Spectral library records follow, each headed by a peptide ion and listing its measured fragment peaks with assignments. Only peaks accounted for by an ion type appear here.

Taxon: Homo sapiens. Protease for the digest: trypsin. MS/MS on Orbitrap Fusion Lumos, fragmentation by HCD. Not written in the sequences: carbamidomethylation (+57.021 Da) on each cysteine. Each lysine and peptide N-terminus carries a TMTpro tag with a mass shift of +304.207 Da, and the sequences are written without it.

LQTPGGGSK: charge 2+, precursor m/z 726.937
305.214	22 = whole tag
390.304	16 = a1
418.299	40 = b1
451.320	20 = y1
538.352	8 = y2
546.357	36 = b2
595.376	7 = y3
619.410	12 = a3
629.394	6 = b3-H2O
647.405	47 = b3
652.397	6 = y4
709.417	9 = y5
717.930	10 = precursor-H2O²⁺
718.424	20 = precursor-NH3²⁺
788.458	4 = y6-H2O
806.469	100 = y6
858.501	3 = b6
907.518	25 = y7
1002.560	4 = b8
1017.566	4 = y8-H2O
1018.551	7 = y8-NH3
1035.575	17 = y8
Estimated confidence: almost certain, 99%

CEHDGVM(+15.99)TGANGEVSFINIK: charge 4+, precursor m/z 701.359
120.081	51 = imm F
451.320	100 = y1
564.404	34 = y2
575.253	12 = b7²⁺
654.288	18 = b9²⁺
661.420	14 = y3-NH3
678.447	67 = y3
689.806	28 = b10²⁺
746.828	35 = b11²⁺
775.338	42 = b12²⁺
791.530	18 = y4
831.347	9 = b13-NH3²⁺
839.859	86 = b13²⁺
889.393	19 = b14²⁺
923.904	66 = b15-H2O²⁺
932.911	12 = b15²⁺
1002.463	11 = b6
Estimated confidence: almost certain, 99%

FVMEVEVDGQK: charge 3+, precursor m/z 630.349
120.081	9 = imm F
281.679	8 = y2-NH3²⁺
305.214	19 = whole tag
451.320	100 = y1
452.283	29 = b1
551.351	57 = b2
562.351	10 = y2-NH3
579.379	11 = y2
619.374	9 = y3-NH3
636.400	46 = y3
682.392	36 = b3
733.415	6 = y4-H2O
751.427	40 = y4
811.434	77 = b4
850.495	8 = y5
910.502	13 = b5
1039.545	13 = b6
Estimated confidence: almost certain, 99%